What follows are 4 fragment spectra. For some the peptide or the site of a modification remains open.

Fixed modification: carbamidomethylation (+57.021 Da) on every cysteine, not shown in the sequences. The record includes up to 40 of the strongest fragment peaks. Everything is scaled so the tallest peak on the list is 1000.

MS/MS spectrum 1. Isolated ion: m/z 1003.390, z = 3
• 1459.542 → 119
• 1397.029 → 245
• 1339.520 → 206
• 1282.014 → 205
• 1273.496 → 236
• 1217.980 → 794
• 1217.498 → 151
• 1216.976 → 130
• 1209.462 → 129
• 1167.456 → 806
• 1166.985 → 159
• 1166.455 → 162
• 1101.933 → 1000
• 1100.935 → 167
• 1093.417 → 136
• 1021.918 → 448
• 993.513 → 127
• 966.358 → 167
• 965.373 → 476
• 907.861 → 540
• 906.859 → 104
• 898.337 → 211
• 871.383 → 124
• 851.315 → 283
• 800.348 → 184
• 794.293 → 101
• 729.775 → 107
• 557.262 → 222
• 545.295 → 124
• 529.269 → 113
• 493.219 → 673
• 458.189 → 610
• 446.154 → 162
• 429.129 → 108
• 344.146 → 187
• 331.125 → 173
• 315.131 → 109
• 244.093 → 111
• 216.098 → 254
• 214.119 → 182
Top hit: TNDDQTMCLDINECERDACGN[Deamidated]GTCR picked at isotope +2 [likely]
Peaks accounted for:
• 1459.542 → 119 ?
• 1397.029 → 245 ?
• 1339.520 → 206 ?
• 1282.014 → 205 ?
• 1273.496 → 236 ?
• 1217.980 → 794 ?
• 1217.498 → 151 ?
• 1216.976 → 130 y20^2
• 1209.462 → 129 ?
• 1167.456 → 806 y10
• 1166.985 → 159 ?
• 1166.455 → 162 y19^2
• 1101.933 → 1000 ?
• 1100.935 → 167 y18^2
• 1093.417 → 136 ?
• 1021.918 → 448 ?
• 993.513 → 127 ?
• 966.358 → 167 ?
• 965.373 → 476 ?
• 907.861 → 540 ?
• 906.859 → 104 y15^2
• 898.337 → 211 y15-17^2
• 871.383 → 124 ?
• 851.315 → 283 ?
• 800.348 → 184 ?
• 794.293 → 101 ?
• 729.775 → 107 ?
• 557.262 → 222 ?
• 545.295 → 124 ?
• 529.269 → 113 ?
• 493.219 → 673 y4
• 458.189 → 610 ?
• 446.154 → 162 b4
• 429.129 → 108 b4-17
• 344.146 → 187 ?
• 331.125 → 173 b3
• 315.131 → 109 ?
• 244.093 → 111 ?
• 216.098 → 254 b2
• 214.119 → 182 ?

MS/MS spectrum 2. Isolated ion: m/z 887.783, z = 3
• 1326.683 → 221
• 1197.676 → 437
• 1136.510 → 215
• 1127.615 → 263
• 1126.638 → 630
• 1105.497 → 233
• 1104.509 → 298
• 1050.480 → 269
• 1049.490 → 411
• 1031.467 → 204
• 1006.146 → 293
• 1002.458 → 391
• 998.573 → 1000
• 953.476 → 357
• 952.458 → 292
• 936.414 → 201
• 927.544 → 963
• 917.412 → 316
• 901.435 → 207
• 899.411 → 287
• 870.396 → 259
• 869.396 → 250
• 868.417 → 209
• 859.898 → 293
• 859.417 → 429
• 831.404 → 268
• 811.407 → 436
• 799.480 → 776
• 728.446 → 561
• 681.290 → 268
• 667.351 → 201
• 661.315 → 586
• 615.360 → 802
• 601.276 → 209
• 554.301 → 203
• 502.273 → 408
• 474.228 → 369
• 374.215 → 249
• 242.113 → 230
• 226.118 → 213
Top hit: YGGDGSKGP[Oxidation]TISAQEAQAQAILQQAR [long shot]
Peaks accounted for:
• 1326.683 → 221 ?
• 1197.676 → 437 y11
• 1136.510 → 215 b12
• 1127.615 → 263 ?
• 1126.638 → 630 y10
• 1105.497 → 233 ?
• 1104.509 → 298 ?
• 1050.480 → 269 ?
• 1049.490 → 411 b11
• 1031.467 → 204 b11-18
• 1006.146 → 293 ?
• 1002.458 → 391 ?
• 998.573 → 1000 y9
• 953.476 → 357 ?
• 952.458 → 292 ?
• 936.414 → 201 b10
• 927.544 → 963 y8
• 917.412 → 316 ?
• 901.435 → 207 ?
• 899.411 → 287 ?
• 870.396 → 259 ?
• 869.396 → 250 ?
• 868.417 → 209 ?
• 859.898 → 293 ?
• 859.417 → 429 ?
• 831.404 → 268 ?
• 811.407 → 436 ?
• 799.480 → 776 y7
• 728.446 → 561 y6
• 681.290 → 268 ?
• 667.351 → 201 ?
• 661.315 → 586 ?
• 615.360 → 802 y5
• 601.276 → 209 ?
• 554.301 → 203 ?
• 502.273 → 408 y4
• 474.228 → 369 ?
• 374.215 → 249 y3
• 242.113 → 230 ?
• 226.118 → 213 ?

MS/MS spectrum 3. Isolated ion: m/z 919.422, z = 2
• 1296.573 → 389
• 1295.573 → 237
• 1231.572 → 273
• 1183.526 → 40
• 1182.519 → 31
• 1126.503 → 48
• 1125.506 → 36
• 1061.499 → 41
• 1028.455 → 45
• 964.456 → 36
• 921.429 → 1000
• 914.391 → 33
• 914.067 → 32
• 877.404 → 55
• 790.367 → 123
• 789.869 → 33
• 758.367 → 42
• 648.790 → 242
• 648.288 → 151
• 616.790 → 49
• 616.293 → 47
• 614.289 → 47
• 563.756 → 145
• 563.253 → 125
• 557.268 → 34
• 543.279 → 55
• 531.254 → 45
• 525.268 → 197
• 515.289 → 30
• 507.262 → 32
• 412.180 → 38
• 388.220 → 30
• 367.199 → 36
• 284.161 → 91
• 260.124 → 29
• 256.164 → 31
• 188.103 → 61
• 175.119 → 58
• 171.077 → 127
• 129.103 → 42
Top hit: TGTP[Oxidation]GLP[Oxidation]GPP[Oxidation]GPM[Oxidation]GPP[Oxidation]GDR [long shot]; alternatively TGTP[Oxidation]GLP[Oxidation]GPP[Oxidation]GP[Oxidation]MGPP[Oxidation]GDR [long shot]
The fragments leave the site open.
Peaks accounted for for the first candidate:
• 1296.573 → 389 ?
• 1295.573 → 237 y13
• 1231.572 → 273 y13-64
• 1183.526 → 40 y12+i
• 1182.519 → 31 y12
• 1126.503 → 48 y11+i
• 1125.506 → 36 y11
• 1061.499 → 41 y11-64
• 1028.455 → 45 y10
• 964.456 → 36 y10-64
• 921.429 → 1000 ?
• 914.391 → 33 ?
• 914.067 → 32 ?
• 877.404 → 55 ?
• 790.367 → 123 ?
• 789.869 → 33 y16^2
• 758.367 → 42 ?
• 648.790 → 242 ?
• 648.288 → 151 y13^2
• 616.790 → 49 y13-64^2+i
• 616.293 → 47 y13-64^2
• 614.289 → 47 y6
• 563.756 → 145 y11^2+i
• 563.253 → 125 y11^2
• 557.268 → 34 y5
• 543.279 → 55 b6
• 531.254 → 45 y11-64^2
• 525.268 → 197 b6-18
• 515.289 → 30 ?
• 507.262 → 32 ?
• 412.180 → 38 b5-18
• 388.220 → 30 ?
• 367.199 → 36 ?
• 284.161 → 91 internal P[Oxidation]GL
• 260.124 → 29 b3
• 256.164 → 31 ?
• 188.103 → 61 ?
• 175.119 → 58 y1
• 171.077 → 127 ?
• 129.103 → 42 ?

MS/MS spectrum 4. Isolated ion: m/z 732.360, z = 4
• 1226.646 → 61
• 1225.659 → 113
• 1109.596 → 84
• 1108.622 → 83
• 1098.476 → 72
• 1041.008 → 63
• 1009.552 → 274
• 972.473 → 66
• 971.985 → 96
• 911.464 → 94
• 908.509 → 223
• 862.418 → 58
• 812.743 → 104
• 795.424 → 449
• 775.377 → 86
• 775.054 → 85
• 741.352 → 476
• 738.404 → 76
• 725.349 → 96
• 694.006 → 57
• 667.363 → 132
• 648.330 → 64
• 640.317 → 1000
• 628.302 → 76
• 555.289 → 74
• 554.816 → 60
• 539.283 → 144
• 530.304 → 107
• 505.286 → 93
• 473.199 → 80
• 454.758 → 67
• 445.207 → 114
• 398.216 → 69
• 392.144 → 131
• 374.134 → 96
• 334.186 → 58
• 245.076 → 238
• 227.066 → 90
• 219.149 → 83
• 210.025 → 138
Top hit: EDFVLTAAHCWGSNIN[Deamidated]VTLGAHNIQR picked at isotope +2 [toss-up]; alternatively EDFVLTAAHCWGSN[Deamidated]INVTLGAHNIQR picked at isotope +2 [long shot]
Protein match: Cathepsin G (CTSG, P08311) | Taxon: Homo sapiens
Peaks accounted for for the first candidate:
• 1226.646 → 61 ?
• 1225.659 → 113 ?
• 1109.596 → 84 ?
• 1108.622 → 83 y10
• 1098.476 → 72 ?
• 1041.008 → 63 ?
• 1009.552 → 274 y9
• 972.473 → 66 ?
• 971.985 → 96 ?
• 911.464 → 94 ?
• 908.509 → 223 y8
• 862.418 → 58 ?
• 812.743 → 104 ?
• 795.424 → 449 y7
• 775.377 → 86 ?
• 775.054 → 85 ?
• 741.352 → 476 ?
• 738.404 → 76 y6
• 725.349 → 96 ?
• 694.006 → 57 ?
• 667.363 → 132 y5
• 648.330 → 64 ?
• 640.317 → 1000 ?
• 628.302 → 76 ?
• 555.289 → 74 ?
• 554.816 → 60 y10^2
• 539.283 → 144 ?
• 530.304 → 107 y4
• 505.286 → 93 y9^2
• 473.199 → 80 b4-18
• 454.758 → 67 y8^2
• 445.207 → 114 ?
• 398.216 → 69 y7^2
• 392.144 → 131 b3
• 374.134 → 96 b3-18
• 334.186 → 58 y5^2
• 245.076 → 238 b2
• 227.066 → 90 b2-18
• 219.149 → 83 ?
• 210.025 → 138 ?

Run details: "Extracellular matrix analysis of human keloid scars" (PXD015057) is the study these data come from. The sample derives from Homo sapiens. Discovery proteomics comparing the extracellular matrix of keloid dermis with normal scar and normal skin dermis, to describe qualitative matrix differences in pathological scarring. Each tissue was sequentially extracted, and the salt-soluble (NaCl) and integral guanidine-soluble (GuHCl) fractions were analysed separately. The protein sample was treated with trypsin for digestion. Analysis was carried out on Q Exactive.